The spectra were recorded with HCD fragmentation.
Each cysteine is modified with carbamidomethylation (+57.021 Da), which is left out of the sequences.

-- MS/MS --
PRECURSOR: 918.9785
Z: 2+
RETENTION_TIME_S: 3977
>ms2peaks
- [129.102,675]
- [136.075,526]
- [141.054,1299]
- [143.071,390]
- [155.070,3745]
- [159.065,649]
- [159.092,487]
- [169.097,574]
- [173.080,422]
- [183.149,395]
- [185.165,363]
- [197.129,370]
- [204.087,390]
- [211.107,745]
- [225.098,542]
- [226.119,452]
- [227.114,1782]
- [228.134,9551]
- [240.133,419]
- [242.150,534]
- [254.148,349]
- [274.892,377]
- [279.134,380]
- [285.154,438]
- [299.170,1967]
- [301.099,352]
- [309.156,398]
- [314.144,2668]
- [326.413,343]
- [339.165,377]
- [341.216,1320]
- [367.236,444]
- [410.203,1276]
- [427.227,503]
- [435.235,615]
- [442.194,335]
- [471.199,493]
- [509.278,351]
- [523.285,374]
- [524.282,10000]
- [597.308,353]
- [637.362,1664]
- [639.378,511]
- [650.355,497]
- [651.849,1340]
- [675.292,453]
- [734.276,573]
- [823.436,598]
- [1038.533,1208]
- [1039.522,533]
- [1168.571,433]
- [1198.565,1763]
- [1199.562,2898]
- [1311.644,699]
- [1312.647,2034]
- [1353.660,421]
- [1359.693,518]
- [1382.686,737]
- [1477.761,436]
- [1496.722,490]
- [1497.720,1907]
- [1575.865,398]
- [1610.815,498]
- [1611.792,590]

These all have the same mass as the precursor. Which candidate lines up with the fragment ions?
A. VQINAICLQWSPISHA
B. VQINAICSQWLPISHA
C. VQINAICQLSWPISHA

VQINAICSQWLPISHA, listed as B. The b and y ions that match come to 13 for A, 15 for B and 13 for C.

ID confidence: 0.99
Peak labels: 159.092 = immonium W, 211.107 = b2-NH3, 225.098 = internal SH, 227.114 = y2, 228.134 = b2, 242.150 = internal QI, 299.170 = internal INA, 314.144 = y3, 341.216 = b3, 427.227 = y4, 435.235 = internal PISH, 524.282 = y5, 637.362 = y6, 639.378 = b6, 823.436 = y7, 1038.533 = y9, 1198.565 = y10, 1311.644 = y11, 1382.686 = y12, 1496.722 = y13, 1610.815 = b14